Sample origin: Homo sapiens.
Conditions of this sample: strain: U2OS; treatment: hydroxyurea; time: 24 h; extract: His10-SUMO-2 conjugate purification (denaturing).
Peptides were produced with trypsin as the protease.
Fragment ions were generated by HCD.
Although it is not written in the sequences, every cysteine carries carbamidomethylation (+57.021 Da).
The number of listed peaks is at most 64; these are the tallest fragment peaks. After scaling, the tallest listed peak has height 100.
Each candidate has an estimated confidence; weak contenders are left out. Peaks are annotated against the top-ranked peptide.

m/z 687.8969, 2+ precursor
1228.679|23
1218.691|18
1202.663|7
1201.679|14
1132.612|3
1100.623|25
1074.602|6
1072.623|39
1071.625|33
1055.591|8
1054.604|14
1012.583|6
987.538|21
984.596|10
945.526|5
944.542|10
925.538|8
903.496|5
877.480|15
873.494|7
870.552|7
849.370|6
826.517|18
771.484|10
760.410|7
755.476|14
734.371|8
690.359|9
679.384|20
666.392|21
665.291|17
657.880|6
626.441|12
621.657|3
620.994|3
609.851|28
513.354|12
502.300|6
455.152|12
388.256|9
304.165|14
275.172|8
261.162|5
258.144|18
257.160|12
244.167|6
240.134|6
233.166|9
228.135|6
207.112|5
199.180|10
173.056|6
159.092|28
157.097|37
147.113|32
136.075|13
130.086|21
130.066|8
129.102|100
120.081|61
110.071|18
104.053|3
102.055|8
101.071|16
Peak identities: imm Q = 101.07 | imm F = 120.08 | a1 = 129.10 | y1-NH3 = 130.09 | y1 = 147.11 | b1 = 157.10 | internal-IN = 228.14 | y2-H2O = 257.16 | y2-NH3 = 258.14 | y2 = 275.17 | b2 = 304.17 | y3 = 388.26 | y4 = 502.30 | y10 2+ = 609.85 | precursor-NH3 2+ = 679.38 | b6 = 760.41 | y6 = 771.48 | y7 = 870.55 | b7 = 873.49 | y8 = 984.60 | b8 = 987.54 | y9-NH3 = 1054.60 | y9 = 1071.63 | a9 = 1072.62 | b9 = 1100.62 | y10-NH3 = 1201.68 | y10 = 1218.69 | b10 = 1228.68
Peptide: (carb)-IFSNVRINLQK (very high, 99%)
PTMs: carbamylation on the N-terminus; Chemical formula: C61H103N19O17; Theoretical neutral mass: 1373.7779 Da; Error: +1.0 ppm; Explained intensity: 64%; Backbone bonds with an ion: 10 of 10; Neutral mass: 1373.779 Da; Order not shown by the fragments: none